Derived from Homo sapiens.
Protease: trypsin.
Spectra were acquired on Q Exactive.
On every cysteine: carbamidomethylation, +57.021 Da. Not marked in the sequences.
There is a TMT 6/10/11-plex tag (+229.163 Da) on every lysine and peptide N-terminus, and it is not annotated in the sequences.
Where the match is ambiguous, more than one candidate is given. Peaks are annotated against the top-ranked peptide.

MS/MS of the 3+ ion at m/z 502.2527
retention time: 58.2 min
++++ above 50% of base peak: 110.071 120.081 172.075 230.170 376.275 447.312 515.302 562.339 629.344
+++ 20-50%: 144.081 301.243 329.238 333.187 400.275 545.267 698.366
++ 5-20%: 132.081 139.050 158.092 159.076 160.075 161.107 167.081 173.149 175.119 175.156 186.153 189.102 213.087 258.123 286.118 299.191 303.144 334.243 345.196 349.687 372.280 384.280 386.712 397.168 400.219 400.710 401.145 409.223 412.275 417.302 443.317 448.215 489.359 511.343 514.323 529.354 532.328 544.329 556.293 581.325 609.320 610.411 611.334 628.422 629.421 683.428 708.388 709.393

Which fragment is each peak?
Imm-F = 120.08 | tag ion = 230.17 | a1+ = 301.24 | b1+ = 329.24 | a2+ = 372.28 | y1+ = 376.28 | b2+ = 400.28 | y2+ = 447.31 | b3+ = 515.30 | y3-H2O+ = 544.33 | y3+ = 562.34 | b4-H2O+ = 611.33 | b4+ = 629.34 | b5-H3PO4+ = 698.37

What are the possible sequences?
VADNS(ph)FDAK (prob. 99%)